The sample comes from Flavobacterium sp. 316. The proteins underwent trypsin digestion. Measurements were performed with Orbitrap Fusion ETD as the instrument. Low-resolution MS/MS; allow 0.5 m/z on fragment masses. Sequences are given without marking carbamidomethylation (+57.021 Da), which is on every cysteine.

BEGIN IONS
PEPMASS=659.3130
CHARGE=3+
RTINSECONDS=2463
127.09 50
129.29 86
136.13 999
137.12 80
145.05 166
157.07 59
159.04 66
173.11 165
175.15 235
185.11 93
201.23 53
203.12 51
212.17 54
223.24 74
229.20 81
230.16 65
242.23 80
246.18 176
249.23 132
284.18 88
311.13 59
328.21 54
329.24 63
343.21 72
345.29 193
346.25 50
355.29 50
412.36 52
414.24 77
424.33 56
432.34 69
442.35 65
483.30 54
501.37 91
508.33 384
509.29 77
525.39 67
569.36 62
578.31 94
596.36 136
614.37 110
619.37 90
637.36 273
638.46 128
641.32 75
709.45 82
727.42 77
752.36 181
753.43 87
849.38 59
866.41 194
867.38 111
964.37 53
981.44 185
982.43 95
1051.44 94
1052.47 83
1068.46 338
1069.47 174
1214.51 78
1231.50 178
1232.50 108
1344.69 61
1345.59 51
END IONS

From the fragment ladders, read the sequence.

Precursor at m/z 659.3130 and 3+, hence neutral mass 1974.917 Da.

y ladder, read from the C-terminal end, beginning with water plus a proton (19.018):
y1 175.15: +156.13 = R
y2 246.18: +71.03 = A
y3 345.29: +99.11 = V
y4 508.33: +163.04 = Y
y5 637.36: +129.03 = E
y6 752.36: +115.00 = D
y7 866.41: +114.05 = N
y8 981.44: +115.03 = D
y9 1068.46: +87.02 = S
y10 1231.50: +163.04 = Y
y11 1344.69: +113.19 = L/I
Beyond the last y ion, up to the whole peptide (MH+): 631.23 = a stretch of undetermined residues

Beginning at a proton (1.007), read the b ions from the N-terminus:
b2 173.11: +172.10 = a gap that could be A + T, or D + G
b3 230.16: +57.05 = G
b5 432.34: +202.18 = a gap that could be A + M, or D + S, or T + T

The complement of y 1344.69 lies 199.90 from b 432.34: a gap that could be A + E, or L/I + S, or T + V

So far the sequence reads {172.10}G{202.18}{199.90}LYSDNDEYVAR, with masses in place of the unread parts. Leu and Ile weigh the same, so both are written L.

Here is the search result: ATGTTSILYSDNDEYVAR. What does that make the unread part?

AT accounts for the 172.10 gap (calc. 172.085).
TT accounts for the 202.18 gap (calc. 202.095).
SI accounts for the 199.90 gap (calc. 200.116).
The whole peptide comes to 1974.917 Da, against 1974.917 measured.

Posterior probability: 0.99
Peak labels: 136.13 is imm. Y | 508.33 is y4 | 1068.46 is y9 | 637.36 is y5 | 175.15 is y1 | 866.41 is y7 | 345.29 is y3 | 981.44 is y8 | 752.36 is y6 | 1231.50 is y10 | 246.18 is y2 | 1069.47 is y9 isotope | 145.05 is a2 | 173.11 is b2 | 638.46 is y5 isotope | 867.38 is y7 isotope | 614.37 is b7-H2O | 1232.50 is y10 isotope | 982.43 is y8 isotope | 1051.44 is y9-NH3 | 619.37 is y5-H2O | 753.43 is y6 isotope | 229.20 is y2-NH3 | 1214.51 is y10-NH3 | 414.24 is b5-H2O | 509.29 is y4 isotope | 727.42 is b8-H2O | 432.34 is b5 | 230.16 is b3 | 1344.69 is y11 | 849.38 is y7-NH3 | 212.17 is b3-H2O | 328.21 is y3-NH3 | 964.37 is y8-NH3 | 1345.59 is y11 isotope